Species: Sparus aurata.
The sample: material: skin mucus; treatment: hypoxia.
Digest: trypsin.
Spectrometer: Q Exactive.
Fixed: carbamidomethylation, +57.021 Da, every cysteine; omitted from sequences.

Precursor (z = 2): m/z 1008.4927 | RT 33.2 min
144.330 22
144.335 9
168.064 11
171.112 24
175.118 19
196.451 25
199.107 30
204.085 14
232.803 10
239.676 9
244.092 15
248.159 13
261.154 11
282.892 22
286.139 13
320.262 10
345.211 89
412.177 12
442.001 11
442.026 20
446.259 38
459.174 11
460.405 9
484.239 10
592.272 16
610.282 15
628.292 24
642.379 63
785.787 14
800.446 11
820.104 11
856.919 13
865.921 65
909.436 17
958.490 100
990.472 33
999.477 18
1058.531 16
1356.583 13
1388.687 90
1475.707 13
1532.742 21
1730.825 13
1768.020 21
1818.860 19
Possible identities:
#1 TPSPTGSPETSSSSAPVTPTK (prob. 99%)
Mods: none
Formula: C84H138N22O35
Precursor mass error: +0.7 ppm
Matched intensity: 56%
Bond coverage: 10 of 20
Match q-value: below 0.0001
Protein match: Deubiquitinating protein VCPIP1 (VCPIP1, A0A671X7Y6)
Taxon: Sparus aurata
Explained peaks:
* 171.112 = a_2
* 199.107 = b_2
* 248.159 = y_2
* 286.139 = b_3
* 345.211 = y_3
* 446.259 = y_4
* 484.239 = b_5
* 610.282 = b_7-H2O
* 628.292 = b_7
* 642.379 = y_6
* 800.446 = y_8
* 856.919 = y_18-H2O²⁺
* 865.921 = y_18²⁺
* 909.436 = y_19²⁺
* 999.477 = p-H2O²⁺
* 1356.583 = b_15-H2O
* 1388.687 = y_14
* 1475.707 = y_15
* 1532.742 = y_16
* 1730.825 = y_18